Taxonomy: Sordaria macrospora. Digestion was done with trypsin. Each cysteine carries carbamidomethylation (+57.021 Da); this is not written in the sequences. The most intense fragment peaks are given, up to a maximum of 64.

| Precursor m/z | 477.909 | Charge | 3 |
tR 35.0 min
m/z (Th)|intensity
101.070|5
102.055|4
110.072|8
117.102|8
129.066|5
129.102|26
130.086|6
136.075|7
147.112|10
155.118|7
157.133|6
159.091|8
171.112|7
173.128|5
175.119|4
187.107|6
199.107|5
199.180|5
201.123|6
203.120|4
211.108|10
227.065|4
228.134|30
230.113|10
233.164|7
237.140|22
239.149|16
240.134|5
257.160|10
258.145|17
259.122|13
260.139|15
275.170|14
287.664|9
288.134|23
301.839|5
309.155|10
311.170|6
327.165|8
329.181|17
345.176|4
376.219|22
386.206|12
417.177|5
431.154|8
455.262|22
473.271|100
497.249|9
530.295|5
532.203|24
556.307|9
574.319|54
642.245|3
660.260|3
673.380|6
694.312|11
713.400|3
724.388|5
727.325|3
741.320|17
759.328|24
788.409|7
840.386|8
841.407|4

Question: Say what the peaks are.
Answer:
  147.112 y1 +K
  275.170 y2 +Q
  376.219 y3 +T
  473.271 y4 +P
  237.140 y4^2
  574.319 y5 +T
  287.664 y5^2
  673.380 y6 +V
  788.409 y7 +D
  228.134 b2 +VQ
  329.181 b3 +T
  759.328 b6 +WED
  129.102 y1-H2O
  130.086 y1-NH3
  257.160 y2-H2O
  258.145 y2-NH3
  455.262 y4-H2O
  556.307 y5-H2O
  211.108 b2-NH3
  311.170 b3-H2O
  497.249 b4-H2O
  741.320 b6-H2O
  840.386 b7-H2O
  171.112 internal-TP-CO
  173.128 internal-VT-CO
  199.107 internal-TP
  201.123 internal-VT
  230.113 internal-QT
  260.139 internal-TW-CO
  288.134 internal-TW
  309.155 internal-PTQ-H2O
  327.165 internal-PTQ
  417.177 internal-TWE
  431.154 internal-WED
  532.203 internal-TWED
  101.070 immonium Q
  102.055 immonium E
  159.091 immonium W

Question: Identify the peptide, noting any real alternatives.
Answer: VQTWEDVTPTQK
Probability correct: 99%

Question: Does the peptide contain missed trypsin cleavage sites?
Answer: Missed cleavages: none.